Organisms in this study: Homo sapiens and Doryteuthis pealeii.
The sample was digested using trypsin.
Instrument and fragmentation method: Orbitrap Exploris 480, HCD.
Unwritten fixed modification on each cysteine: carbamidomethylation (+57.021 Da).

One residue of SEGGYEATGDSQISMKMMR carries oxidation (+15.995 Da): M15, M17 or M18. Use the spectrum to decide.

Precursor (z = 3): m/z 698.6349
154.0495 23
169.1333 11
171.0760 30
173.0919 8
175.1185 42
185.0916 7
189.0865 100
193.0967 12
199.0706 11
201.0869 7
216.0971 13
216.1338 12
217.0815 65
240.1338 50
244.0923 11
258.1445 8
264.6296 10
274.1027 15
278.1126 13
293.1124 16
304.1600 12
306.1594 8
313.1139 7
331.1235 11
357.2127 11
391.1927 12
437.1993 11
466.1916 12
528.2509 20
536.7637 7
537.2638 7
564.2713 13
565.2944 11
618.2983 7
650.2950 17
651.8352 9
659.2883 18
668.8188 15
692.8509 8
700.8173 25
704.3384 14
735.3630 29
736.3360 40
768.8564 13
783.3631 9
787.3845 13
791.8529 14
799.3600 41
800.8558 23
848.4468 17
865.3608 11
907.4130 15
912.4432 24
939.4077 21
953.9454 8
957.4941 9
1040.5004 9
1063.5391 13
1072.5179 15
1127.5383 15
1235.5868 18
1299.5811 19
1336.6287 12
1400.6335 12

Result: site M15, SEGGYEATGDSQISM(+15.99)KMMR. There is a fit between y3 at 437.1993 and y4 at 565.2944 and M15, and none between y3 at 437.1993 and y4 at 565.2944 and M17. Supporting ion data: y2 at 306.1594, y3 at 437.1993 and y4 at 565.2944. Fit: M15, not M18.

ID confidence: 0.99
Peak labels: 173.0919 [int(AT)], 175.1185 [y1], 189.0865 [a2], 199.0706 [b2-H2O], 201.0869 [int(EA)], 216.0971 [int(SQ)], 217.0815 [b2], 244.0923 [int(EGG)], 274.1027 [b3], 278.1126 [int(GGY)], 293.1124 [int(YE)], 306.1594 [y2], 313.1139 [b4-H2O], 331.1235 [b4], 437.1993 [y3], 564.2713 [y9++], 565.2944 [y4], 618.2983 [y11-CH4SO++], 650.2950 [y11++], 668.8188 [y12-CH4SO++], 700.8173 [y12++], 704.3384 [y13-CH4SO++], 735.3630 [y6-CH4SO], 736.3360 [y13++], 768.8564 [y14-CH4SO++], 791.8529 [y14-H2O++], 799.3600 [y6], 800.8558 [y14++], 848.4468 [y7-CH4SO], 907.4130 [y17-CH4SO++], 912.4432 [y7], 939.4077 [y17++], 1040.5004 [y8], 1063.5391 [y9-CH4SO], 1127.5383 [y9], 1235.5868 [y11-CH4SO], 1299.5811 [y11], 1336.6287 [y12-CH4SO], 1400.6335 [y12]